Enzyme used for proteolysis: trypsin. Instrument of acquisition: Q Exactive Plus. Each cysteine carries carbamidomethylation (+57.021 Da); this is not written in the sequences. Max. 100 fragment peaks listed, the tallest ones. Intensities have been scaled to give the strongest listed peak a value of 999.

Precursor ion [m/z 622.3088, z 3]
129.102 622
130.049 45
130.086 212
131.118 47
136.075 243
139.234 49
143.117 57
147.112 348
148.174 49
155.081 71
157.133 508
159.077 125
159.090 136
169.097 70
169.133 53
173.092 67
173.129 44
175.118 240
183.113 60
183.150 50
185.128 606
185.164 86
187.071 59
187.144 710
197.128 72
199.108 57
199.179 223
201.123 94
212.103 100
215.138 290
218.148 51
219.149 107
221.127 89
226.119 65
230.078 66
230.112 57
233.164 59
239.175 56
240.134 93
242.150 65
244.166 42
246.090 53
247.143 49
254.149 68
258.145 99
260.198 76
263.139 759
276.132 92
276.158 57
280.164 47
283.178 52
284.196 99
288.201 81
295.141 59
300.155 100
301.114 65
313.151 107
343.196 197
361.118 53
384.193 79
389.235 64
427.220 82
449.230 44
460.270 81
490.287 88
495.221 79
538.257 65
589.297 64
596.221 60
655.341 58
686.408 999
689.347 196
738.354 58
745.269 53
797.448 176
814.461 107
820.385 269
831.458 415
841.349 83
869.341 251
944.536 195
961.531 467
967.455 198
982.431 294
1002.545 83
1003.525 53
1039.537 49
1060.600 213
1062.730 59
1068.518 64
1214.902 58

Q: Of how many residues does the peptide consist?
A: 17 residues long.

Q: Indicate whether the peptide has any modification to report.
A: No modification to report.

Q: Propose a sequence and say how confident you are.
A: TIQPSQAATFMNDAIEK (99%)

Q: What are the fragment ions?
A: 129.102 -> y1-H2O, 130.086 -> y1-NH3, 147.112 -> y1, 187.144 -> a2, 197.128 -> b2-H2O, 215.138 -> b2, 258.145 -> y2-H2O, 276.158 -> y2, 295.141 -> int(QPS-H2O), 300.155 -> int(DAI), 301.114 -> int(NDA), 313.151 -> int(QPS), 343.196 -> b3, 361.118 -> int(MND), 389.235 -> y3, 460.270 -> y4, 655.341 -> b6, 689.347 -> y6, 820.385 -> y7, 967.455 -> y8, 1068.518 -> y9

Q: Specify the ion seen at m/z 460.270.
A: The ion at m/z 460.270 is y4, corresponding to the last 4 residues (AIEK), charge 1+.